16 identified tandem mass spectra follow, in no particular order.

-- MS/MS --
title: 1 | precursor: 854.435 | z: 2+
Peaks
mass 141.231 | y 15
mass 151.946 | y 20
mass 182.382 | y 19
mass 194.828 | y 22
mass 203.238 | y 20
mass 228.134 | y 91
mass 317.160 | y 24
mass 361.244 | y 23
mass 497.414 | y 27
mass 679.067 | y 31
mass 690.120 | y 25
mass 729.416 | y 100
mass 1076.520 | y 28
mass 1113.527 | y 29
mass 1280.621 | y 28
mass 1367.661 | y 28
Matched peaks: b3 = 228.134; y3 = 361.244; y7 = 729.416; b11 = 1076.520; y12 = 1280.621; y13 = 1367.661
Leading candidate: AGVISGFDMTPEAALTK, 0.90

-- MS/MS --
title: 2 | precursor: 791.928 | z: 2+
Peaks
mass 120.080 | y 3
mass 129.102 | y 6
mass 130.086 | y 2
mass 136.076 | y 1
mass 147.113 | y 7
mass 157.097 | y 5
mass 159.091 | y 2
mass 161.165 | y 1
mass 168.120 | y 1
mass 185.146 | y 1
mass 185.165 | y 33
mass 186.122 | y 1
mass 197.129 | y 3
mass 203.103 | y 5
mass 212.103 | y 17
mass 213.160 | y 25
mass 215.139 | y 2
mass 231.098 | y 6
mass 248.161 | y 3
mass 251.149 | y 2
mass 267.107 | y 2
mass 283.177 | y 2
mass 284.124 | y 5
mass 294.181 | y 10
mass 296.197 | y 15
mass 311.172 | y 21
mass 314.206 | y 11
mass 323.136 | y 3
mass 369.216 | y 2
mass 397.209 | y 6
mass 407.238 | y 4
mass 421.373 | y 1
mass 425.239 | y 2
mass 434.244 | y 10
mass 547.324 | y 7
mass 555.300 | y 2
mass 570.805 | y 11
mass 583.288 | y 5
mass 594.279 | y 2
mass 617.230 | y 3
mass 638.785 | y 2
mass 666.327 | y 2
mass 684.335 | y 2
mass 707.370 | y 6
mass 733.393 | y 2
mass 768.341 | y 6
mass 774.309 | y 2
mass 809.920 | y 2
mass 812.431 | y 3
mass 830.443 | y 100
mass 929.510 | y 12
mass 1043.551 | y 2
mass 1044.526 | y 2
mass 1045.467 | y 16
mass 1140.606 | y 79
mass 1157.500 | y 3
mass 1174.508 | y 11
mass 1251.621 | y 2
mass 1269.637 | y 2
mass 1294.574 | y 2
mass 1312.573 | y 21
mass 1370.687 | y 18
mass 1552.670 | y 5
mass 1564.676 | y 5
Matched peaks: y1-18 = 129.102; y1-17 = 130.086; y1 = 147.113; imm W = 159.091; a2 = 185.165; int VP = 197.129; int TE-28 = 203.103; int PN = 212.103; b2 = 213.160; int IT = 215.139; int TE = 231.098; y2 = 248.161; int PGE = 284.124; b3-18 = 296.197; int PNV = 311.172; b3 = 314.206; int PGEI = 397.209; b4-18 = 425.239; y3 = 434.244; y4 = 547.324; y10^2+ = 570.805; int PGEIW = 583.288; int PGEIWT = 684.335; y6 = 733.393; y7-18 = 812.431; y7 = 830.443; y8 = 929.510; y9 = 1043.551; y10 = 1140.606; y11-18 = 1251.621; y11 = 1269.637; y12 = 1370.687
Leading candidate: VITEPNVPGEIWTK, 0.99

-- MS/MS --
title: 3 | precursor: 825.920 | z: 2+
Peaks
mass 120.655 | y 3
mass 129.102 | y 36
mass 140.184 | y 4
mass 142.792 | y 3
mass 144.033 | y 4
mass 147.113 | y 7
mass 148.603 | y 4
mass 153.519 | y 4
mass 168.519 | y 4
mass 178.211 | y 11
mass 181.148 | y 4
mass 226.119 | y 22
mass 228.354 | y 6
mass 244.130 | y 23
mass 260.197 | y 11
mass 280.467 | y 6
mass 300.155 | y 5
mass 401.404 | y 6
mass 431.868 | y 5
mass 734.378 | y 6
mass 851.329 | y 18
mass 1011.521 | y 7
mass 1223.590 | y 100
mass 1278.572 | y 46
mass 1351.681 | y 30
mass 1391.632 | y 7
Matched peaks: y1-18 = 129.102; y1 = 147.113; int DK = 244.130; y2 = 260.197; b3 = 300.155; y8 = 1011.521; y10 = 1223.590; b11 = 1278.572; y11 = 1351.681; b12 = 1391.632
Leading candidate: IADKPDNHEEEILK, 0.90

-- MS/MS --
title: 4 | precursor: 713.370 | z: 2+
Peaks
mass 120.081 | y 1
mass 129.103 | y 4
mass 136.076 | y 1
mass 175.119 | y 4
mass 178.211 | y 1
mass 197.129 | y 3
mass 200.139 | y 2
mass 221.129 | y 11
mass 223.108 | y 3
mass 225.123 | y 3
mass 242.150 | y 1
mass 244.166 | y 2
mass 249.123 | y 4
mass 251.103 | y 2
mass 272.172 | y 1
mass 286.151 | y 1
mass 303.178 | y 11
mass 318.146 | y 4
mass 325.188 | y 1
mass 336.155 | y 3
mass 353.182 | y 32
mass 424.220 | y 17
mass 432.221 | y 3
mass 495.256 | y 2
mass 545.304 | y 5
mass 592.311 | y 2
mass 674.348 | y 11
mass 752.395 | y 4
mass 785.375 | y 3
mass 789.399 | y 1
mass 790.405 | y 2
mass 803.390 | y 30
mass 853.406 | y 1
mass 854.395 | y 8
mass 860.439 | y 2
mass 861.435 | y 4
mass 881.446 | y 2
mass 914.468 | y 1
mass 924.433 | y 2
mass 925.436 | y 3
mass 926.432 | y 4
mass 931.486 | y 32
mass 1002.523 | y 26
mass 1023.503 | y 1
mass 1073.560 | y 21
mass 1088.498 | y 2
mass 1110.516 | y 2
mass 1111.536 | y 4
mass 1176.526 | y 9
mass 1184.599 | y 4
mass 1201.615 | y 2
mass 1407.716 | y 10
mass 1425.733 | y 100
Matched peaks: y1 = 175.119; a2 = 197.129; int AK = 200.139; b2 = 225.123; int LQ = 242.150; y2-17 = 286.151; y2 = 303.178; a3 = 325.188; b3-17 = 336.155; b3 = 353.182; b4 = 424.220; y3 = 432.221; b5 = 495.256; y4 = 545.304; y10-18^2+ = 592.311; y5 = 674.348; b7 = 752.395; y6-18 = 785.375; y6 = 803.390; b8 = 881.446; y7-17 = 914.468; y7 = 931.486; y8 = 1002.523; y9 = 1073.560; y10-17 = 1184.599; y10 = 1201.615; precursor = 1425.733
Leading candidate: (pyro)-QLQAAKEELEQR, 0.99

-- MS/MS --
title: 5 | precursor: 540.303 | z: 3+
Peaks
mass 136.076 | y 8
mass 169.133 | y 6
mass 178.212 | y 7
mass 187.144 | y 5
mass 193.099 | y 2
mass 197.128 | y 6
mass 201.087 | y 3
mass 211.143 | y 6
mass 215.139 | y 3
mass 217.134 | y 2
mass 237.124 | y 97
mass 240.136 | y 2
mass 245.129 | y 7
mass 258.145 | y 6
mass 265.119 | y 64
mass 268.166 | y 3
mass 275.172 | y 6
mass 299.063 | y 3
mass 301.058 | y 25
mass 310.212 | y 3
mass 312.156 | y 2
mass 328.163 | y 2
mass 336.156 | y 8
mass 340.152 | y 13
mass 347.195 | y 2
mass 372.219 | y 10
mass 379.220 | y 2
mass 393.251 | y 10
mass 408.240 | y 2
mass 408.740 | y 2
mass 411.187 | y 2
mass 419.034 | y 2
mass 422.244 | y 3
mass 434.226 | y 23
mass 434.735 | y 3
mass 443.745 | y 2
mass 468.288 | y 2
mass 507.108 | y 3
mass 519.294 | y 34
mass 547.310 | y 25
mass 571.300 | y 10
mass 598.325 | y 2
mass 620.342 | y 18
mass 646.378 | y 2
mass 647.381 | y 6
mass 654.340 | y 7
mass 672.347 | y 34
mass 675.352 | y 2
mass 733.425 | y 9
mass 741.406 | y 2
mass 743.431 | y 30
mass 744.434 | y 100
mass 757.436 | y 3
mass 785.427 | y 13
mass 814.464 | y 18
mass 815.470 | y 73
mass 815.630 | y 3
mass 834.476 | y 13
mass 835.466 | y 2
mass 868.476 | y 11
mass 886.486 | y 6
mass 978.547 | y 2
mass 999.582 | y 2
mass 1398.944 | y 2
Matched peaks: y2-17 = 258.145; y2 = 275.172; b5-17^2+ = 328.163; y7-18^2+ = 408.740; y3 = 422.244; b7-18^2+ = 434.735; b7^2+ = 443.745; y4 = 519.294; b4 = 571.300; y5 = 620.342; b5-18 = 654.340; b5 = 672.347; y11^2+ = 675.352; y6 = 733.425; a6 = 757.436; b6 = 785.427; y7 = 834.476; b7-18 = 868.476; b7 = 886.486
Leading candidate: IRWDTITLTPFQK, 0.99

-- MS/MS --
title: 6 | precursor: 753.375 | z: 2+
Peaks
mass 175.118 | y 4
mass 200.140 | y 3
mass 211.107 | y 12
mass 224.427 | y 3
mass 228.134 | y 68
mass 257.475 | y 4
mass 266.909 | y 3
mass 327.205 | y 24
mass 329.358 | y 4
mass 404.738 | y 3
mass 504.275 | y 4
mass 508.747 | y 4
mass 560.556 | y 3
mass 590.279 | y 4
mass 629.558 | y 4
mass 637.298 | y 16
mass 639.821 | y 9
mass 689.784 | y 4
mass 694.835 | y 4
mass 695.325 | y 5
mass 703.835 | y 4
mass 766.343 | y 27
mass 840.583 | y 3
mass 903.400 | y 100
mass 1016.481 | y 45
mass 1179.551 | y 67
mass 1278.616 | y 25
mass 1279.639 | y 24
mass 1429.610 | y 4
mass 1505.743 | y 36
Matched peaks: y1 = 175.118; a2 = 200.140; b2-17 = 211.107; b2 = 228.134; b3 = 327.205; y8^2+ = 508.747; y9^2+ = 590.279; y5 = 637.298; y10^2+ = 639.821; y11-18^2+ = 694.835; y11-17^2+ = 695.325; y11^2+ = 703.835; y6 = 766.343; y7 = 903.400; y8 = 1016.481; y9 = 1179.551; y10 = 1278.616; precursor = 1505.743
Leading candidate: VQVYLHETTMER, 0.99

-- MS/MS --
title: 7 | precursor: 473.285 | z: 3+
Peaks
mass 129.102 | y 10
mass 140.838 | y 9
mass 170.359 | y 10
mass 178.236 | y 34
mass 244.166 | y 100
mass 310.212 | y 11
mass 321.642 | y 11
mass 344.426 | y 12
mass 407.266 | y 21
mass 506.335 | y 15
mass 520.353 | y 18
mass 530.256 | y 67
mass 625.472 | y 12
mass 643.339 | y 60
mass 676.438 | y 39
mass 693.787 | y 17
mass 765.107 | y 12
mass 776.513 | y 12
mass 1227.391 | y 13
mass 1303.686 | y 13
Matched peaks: y1-18 = 129.102; y2 = 244.166; int PVL = 310.212; b4 = 407.266; int PPVLV = 506.335; b5 = 520.353; y5 = 530.256; y6 = 643.339; b7 = 676.438
Leading candidate: LPPVLVGVLGNDPK, 0.90

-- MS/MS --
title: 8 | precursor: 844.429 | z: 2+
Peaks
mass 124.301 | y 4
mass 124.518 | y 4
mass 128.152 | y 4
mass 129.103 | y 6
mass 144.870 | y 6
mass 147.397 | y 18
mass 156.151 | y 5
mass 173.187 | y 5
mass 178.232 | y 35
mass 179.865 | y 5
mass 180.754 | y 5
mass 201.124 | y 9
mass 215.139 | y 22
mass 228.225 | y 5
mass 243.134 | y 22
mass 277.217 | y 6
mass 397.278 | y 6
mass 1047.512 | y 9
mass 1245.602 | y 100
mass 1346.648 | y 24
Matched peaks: int VT = 201.124; a2 = 215.139; b2 = 243.134; y9 = 1047.512; y11 = 1245.602; y12 = 1346.648
Leading candidate: ELVTPTALQQSTEDR, 0.90

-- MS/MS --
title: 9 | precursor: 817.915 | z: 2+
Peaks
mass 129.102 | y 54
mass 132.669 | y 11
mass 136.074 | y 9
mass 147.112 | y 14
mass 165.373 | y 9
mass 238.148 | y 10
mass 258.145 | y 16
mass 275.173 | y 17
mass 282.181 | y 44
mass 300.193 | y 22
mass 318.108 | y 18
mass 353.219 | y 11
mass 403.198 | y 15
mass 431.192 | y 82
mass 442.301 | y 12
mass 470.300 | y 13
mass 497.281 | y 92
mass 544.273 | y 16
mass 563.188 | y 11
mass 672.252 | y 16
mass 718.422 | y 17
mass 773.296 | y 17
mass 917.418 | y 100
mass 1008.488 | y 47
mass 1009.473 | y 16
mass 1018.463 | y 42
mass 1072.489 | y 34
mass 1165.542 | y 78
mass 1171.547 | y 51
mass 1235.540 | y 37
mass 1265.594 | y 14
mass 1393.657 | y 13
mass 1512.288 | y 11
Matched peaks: y1-18 = 129.102; y1 = 147.112; b3-18 = 353.219; a4 = 442.301; b4 = 470.300; int PTDEND = 672.252; b6 = 718.422; y8 = 917.418; y9 = 1018.463; y10 = 1165.542; y12 = 1393.657
Leading candidate: KLEVFTPTDENDVK, 0.90

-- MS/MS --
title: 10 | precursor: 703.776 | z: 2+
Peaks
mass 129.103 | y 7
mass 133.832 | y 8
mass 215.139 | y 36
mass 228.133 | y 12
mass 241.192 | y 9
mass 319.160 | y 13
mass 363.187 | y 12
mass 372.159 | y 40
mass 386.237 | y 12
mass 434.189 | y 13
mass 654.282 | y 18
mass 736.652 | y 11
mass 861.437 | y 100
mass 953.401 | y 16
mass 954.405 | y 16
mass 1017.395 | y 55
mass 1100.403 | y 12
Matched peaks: y1-18 = 129.103; a2 = 215.139; y3 = 319.160; b3-18 = 372.159; y4 = 434.189; y6 = 654.282; y9 = 1017.395
Leading candidate: ELM(ox)SEM(ox)GYDGDK, 0.90

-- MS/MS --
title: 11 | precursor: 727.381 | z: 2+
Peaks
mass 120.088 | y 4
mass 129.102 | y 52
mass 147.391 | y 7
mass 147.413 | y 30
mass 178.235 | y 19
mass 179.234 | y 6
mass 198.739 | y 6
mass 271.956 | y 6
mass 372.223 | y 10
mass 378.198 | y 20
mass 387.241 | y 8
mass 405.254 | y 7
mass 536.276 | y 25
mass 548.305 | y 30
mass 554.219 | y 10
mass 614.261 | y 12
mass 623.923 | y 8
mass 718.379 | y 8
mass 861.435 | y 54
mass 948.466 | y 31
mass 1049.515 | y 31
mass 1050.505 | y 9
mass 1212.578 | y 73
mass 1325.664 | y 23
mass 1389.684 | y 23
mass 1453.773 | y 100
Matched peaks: y1-18 = 129.102; y4 = 378.198; b3-18 = 387.241; b3 = 405.254; y6 = 548.305; precursor-18^2+ = 718.379; y9 = 861.435; y10 = 948.466; y11 = 1049.515; y12 = 1212.578; y13 = 1325.664
Leading candidate: KLYTSPTDGLSGSK, 0.99

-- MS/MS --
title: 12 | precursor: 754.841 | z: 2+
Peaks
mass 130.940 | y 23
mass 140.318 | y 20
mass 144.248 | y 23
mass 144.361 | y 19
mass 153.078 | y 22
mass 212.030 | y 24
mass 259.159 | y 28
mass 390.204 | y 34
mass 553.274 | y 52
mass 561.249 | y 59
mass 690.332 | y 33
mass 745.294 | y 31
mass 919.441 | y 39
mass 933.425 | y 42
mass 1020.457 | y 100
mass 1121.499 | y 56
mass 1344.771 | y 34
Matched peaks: y3 = 390.204; y4 = 553.274; y9^2+ = 561.249; y5 = 690.332; y7 = 933.425; y8 = 1020.457; y9 = 1121.499
Leading candidate: (pyro)-QYLTSDQHYTNR, 0.99

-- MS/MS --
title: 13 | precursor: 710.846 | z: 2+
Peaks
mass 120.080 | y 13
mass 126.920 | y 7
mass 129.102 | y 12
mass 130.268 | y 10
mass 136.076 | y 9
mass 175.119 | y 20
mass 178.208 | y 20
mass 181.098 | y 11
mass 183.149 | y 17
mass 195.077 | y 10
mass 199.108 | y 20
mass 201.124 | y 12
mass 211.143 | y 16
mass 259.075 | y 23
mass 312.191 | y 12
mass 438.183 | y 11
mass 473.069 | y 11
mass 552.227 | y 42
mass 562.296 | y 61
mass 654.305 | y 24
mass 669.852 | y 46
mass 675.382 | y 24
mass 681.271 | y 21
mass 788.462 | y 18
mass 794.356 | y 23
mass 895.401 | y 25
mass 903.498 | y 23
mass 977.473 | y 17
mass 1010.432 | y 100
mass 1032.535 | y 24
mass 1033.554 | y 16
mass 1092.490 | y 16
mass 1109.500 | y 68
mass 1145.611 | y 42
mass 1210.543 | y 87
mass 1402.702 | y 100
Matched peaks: y1-18 = 129.102; int PT-18 = 181.098; a2 = 183.149; int PT = 199.108; int TV = 201.124; b2 = 211.143; b3 = 312.191; y3 = 438.183; y4 = 552.227; y11^2+ = 654.305; y5 = 681.271; y6 = 794.356; y7 = 895.401; y8 = 1010.432; y9-17 = 1092.490; y9 = 1109.500; y10 = 1210.543
Leading candidate: LPTVDTIENC(cam)MK, 0.99

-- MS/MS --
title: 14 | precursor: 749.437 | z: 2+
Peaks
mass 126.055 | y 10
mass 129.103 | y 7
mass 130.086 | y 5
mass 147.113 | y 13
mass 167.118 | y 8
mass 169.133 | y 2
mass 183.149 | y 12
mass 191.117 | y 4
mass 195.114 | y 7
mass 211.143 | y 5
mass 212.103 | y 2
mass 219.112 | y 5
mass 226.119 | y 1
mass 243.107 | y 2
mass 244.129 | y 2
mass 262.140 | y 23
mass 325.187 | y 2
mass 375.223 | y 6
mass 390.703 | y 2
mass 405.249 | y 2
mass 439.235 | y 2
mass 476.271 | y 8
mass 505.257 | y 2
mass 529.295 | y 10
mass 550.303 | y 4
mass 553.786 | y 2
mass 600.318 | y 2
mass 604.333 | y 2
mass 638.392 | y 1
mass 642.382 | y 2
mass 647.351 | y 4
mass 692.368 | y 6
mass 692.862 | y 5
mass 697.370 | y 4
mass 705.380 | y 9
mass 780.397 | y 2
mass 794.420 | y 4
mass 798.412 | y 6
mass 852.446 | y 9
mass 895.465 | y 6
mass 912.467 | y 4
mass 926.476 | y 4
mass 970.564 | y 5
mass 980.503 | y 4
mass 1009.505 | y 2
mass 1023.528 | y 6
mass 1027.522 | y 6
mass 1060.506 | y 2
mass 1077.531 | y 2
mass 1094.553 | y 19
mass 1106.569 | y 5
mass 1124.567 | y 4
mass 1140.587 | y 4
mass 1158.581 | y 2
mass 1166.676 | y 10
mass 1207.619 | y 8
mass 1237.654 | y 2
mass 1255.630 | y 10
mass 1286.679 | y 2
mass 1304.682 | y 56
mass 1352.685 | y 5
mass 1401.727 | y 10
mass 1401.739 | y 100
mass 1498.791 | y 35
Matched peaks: y1-18 = 129.103; y1-17 = 130.086; y1 = 147.113; a2 = 191.117; b2 = 219.112; y2-18 = 244.129; y2 = 262.140; y5 = 529.295; y6 = 642.382; y9 = 970.564; y11 = 1166.676
Leading candidate: AFLPVTNIIPAVDK, 0.99

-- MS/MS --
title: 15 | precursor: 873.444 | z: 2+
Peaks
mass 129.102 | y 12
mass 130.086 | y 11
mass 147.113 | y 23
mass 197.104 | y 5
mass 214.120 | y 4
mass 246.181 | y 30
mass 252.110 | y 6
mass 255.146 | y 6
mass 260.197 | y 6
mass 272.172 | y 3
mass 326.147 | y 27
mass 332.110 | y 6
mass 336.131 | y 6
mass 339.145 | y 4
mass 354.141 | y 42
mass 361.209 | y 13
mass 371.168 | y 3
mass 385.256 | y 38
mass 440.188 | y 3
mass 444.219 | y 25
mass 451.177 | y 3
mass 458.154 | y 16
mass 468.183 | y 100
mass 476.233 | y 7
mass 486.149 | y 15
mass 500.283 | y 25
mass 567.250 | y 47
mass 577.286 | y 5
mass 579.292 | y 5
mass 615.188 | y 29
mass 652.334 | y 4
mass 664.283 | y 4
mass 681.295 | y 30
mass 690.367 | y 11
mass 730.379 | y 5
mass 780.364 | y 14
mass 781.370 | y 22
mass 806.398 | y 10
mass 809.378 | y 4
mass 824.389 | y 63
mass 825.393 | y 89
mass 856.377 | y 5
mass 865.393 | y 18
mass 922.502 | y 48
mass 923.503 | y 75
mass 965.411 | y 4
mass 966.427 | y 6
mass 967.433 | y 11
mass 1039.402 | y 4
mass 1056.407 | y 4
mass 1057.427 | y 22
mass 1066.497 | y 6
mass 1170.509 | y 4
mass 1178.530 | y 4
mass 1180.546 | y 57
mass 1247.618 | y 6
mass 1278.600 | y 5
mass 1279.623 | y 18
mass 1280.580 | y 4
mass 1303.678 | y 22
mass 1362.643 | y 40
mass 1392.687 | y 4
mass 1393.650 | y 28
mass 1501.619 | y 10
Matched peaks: y2-17 = 255.146; y2 = 272.172; y3 = 385.256; b4 = 444.219; y4 = 500.283; b8 = 824.389; y8 = 922.502
Leading candidate: SAERPPADPLPDDLPR, 0.90

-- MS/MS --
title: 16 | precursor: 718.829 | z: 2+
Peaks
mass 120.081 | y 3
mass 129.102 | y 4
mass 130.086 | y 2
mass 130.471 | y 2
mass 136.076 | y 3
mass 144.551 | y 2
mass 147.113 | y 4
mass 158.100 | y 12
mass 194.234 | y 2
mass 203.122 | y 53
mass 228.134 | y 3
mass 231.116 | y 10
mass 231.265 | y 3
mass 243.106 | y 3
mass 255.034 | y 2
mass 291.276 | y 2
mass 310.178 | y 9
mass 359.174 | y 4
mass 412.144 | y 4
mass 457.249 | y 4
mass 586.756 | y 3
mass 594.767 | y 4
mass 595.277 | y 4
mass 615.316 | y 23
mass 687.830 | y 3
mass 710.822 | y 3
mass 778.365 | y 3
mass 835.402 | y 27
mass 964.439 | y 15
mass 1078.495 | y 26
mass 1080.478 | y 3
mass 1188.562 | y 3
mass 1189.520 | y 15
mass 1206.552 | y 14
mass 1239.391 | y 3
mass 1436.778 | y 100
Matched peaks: imm F = 120.081; y1-18 = 129.102; y1-17 = 130.086; imm Y = 136.076; y1 = 147.113; a2 = 203.122; int VQ = 228.134; b2 = 231.116; y2 = 310.178; b3 = 359.174; y3 = 457.249; y10-18^2+ = 594.767; y5 = 615.316; y6 = 778.365; y7 = 835.402; y8 = 964.439; y9 = 1078.495; y10-17 = 1189.520; y10 = 1206.552
Leading candidate: MVQNEGYGTFYK, 0.99

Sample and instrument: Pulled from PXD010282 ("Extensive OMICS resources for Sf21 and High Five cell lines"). The study's record names Spodoptera frugiperda and Trichoplusia ni. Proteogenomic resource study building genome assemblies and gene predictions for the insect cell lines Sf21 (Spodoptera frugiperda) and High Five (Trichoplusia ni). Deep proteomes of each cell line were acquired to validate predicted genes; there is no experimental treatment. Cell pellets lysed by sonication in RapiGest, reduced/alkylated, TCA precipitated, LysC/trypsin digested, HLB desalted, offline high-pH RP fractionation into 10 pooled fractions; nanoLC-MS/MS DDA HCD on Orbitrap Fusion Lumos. Proteins were cut into peptides with trypsin. The software merged each recognised isotope cluster into one peak at charge 1.